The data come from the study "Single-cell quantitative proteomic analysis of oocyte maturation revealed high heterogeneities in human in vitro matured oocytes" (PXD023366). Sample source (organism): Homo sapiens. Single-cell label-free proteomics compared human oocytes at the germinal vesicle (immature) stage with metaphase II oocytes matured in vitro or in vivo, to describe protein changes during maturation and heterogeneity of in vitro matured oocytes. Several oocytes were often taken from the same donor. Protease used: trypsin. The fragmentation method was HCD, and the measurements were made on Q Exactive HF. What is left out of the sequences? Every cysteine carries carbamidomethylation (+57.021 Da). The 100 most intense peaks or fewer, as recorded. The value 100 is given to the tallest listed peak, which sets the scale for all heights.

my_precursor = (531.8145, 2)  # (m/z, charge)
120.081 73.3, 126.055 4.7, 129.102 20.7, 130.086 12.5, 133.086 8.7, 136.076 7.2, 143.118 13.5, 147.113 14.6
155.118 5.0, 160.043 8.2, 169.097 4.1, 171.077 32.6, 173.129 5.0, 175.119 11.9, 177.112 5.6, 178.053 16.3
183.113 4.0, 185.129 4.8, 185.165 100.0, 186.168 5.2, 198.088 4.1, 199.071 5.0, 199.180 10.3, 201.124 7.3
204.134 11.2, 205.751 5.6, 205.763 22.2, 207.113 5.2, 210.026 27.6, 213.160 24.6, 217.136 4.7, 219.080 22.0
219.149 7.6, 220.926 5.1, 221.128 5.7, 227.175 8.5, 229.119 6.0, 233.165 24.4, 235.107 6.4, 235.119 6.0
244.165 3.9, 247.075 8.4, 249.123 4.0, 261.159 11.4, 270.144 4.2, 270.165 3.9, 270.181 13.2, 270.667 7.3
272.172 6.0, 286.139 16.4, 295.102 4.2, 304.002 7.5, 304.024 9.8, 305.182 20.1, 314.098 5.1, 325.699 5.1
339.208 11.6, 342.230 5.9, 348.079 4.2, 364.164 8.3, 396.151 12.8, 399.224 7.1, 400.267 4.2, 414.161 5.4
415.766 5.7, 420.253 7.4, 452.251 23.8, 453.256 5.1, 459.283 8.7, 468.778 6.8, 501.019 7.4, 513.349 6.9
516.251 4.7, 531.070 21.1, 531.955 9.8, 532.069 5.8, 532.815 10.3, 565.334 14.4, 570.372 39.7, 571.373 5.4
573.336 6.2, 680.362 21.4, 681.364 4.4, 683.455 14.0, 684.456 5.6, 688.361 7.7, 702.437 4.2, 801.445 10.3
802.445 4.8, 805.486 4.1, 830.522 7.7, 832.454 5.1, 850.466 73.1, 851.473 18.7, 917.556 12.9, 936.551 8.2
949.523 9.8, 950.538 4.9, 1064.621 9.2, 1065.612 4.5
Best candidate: LVGIDIFTGK
ID confidence: confident
Other possibilities: none close
PTMs: none | Molecular formula: C50H83N11O14 | Precursor error: +2.2 ppm | Explained intensity: 41% | Bond coverage: 8 of 9 | Peptide ends: one end was not made by the enzyme | Order not shown by the fragments: L1-V2
Peaks accounted for:
mz,ion
147.113,y1
204.134,y2
305.182,y3
452.251,y4
565.334,y5
680.362,y6
850.466,y8
213.160,b2
270.181,b3
129.102,y1-H2O
130.086,y1-NH3
832.454,y8-H2O
185.165,a2
286.139,internal GID
399.224,internal GIDI
120.081,F immonium
186.168,a2 isotope
453.256,y4 isotope
681.364,y6 isotope
851.473,y8 isotope